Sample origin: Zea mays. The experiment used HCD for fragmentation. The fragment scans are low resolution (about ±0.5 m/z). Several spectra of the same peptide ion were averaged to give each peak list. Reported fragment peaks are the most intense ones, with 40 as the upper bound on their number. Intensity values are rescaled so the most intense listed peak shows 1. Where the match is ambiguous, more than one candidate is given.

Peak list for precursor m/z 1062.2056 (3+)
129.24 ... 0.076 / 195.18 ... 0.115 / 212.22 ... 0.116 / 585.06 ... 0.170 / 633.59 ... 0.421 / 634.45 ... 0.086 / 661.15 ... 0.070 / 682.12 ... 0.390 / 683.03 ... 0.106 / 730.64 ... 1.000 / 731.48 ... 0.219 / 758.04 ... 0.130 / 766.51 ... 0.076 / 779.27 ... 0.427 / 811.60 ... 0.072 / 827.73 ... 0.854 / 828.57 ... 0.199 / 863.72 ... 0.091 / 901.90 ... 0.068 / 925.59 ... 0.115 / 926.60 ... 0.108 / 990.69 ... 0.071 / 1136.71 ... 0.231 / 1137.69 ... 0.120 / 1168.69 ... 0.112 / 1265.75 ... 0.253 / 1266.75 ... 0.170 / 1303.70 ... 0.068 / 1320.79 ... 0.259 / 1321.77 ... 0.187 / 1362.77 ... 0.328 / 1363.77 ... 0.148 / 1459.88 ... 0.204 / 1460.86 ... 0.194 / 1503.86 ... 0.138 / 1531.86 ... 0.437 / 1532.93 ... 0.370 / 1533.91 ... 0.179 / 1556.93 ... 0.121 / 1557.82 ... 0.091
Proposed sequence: SLQRPTQNPNPSPNPPPPPPPAAAEEQVEK (0.90)
Molecular formula: C139H218N40O46 | Calculated mass: 3183.5949 Da | Backbone bonds with an ion: 10 of 29 | Residues the ladder does not order: S1-Q7, P9-N10, P11-S12, P13-N14, P20-K30
What each peak is: y1-H2O 129.24, y11++ 585.06, y12++ 633.59, b12++ 661.15, y13++ 682.12, y14++ 730.64, b14++ 766.51, y15++ 779.27, b7 811.60, y16++ 827.73, b16++ 863.72, b8 925.59, b10 1136.71, b10 M+1 1137.69, y11 1168.69, y12 1265.75, y12 M+1 1266.75, b12-NH3 1303.70, b12 1320.79, b12 M+1 1321.77, y13 1362.77, y13 M+1 1363.77, y14 1459.88, y14 M+1 1460.86, a14 1503.86, b14 1531.86, b14 M+1 1532.93, y15 1556.93, y15 M+1 1557.82